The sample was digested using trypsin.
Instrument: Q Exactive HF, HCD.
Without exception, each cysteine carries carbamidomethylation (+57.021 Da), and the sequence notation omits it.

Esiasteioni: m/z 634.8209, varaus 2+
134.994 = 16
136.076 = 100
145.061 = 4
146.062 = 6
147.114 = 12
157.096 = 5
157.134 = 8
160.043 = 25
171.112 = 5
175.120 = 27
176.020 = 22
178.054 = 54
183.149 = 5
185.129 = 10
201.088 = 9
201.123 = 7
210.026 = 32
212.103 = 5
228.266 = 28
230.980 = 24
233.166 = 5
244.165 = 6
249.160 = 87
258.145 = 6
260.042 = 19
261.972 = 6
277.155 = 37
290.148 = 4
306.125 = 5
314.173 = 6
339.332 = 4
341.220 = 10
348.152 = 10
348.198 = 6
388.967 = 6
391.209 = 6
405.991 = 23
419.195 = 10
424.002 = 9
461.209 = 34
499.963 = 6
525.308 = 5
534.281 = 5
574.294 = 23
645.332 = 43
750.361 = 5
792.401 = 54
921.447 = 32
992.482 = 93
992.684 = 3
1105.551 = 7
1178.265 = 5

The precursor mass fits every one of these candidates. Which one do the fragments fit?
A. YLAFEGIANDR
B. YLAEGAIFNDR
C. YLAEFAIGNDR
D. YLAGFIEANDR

Answer: C
Count of matched b and y ions: 8 for A, 8 for B, 11 for C and 7 for D.

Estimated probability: 0.99
Identified fragments:
| m/z | ion |
|---|---|
| 175.120 | y1 |
| 290.148 | y2 |
| 461.209 | y4 |
| 574.294 | y5 |
| 645.332 | y6 |
| 792.401 | y7 |
| 921.447 | y8 |
| 992.482 | y9 |
| 1105.551 | y10 |
| 277.155 | b2 |
| 348.198 | b3 |
| 249.160 | a2 |
| 157.134 | int LA-CO |
| 171.112 | int IG |
| 185.129 | int LA |
| 201.088 | int AE |
| 314.173 | int LAE |
| 419.195 | int AEFA |
| 136.076 | imm. Y |